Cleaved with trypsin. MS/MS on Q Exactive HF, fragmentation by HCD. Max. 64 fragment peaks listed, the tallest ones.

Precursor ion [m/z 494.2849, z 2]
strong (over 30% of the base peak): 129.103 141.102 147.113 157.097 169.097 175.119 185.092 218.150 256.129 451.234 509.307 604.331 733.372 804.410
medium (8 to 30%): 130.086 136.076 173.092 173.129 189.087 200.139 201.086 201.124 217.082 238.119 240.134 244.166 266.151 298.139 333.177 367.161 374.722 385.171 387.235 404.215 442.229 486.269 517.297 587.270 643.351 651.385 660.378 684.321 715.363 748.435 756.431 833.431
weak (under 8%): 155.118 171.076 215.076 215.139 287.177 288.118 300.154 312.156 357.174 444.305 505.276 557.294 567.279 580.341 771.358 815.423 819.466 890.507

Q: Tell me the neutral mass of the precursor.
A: 986.555 Da, which is the difference m/z − 1.00728 multiplied by 2.

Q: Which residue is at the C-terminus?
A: Lysine, K.

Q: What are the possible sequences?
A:
- PAAPAAPPAPK (0.99)

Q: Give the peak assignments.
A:
129.10 → y1-H2O
130.09 → y1-NH3
141.10 → a2
147.11 → y1
169.10 → b2
240.13 → b3
244.17 → y2
266.15 → internal APP
374.72 → y8 2+
505.28 → internal PAAPPA
509.31 → y5
580.34 → y6
651.39 → y7
748.44 → y8
819.47 → y9
890.51 → y10

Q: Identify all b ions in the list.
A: b2 and b3.

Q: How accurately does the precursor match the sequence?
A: The m/z should be 494.2847 in theory, so the error is +0.3 ppm.

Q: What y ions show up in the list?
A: y1, y2, y5, y6, y7, y8, y9 and y10.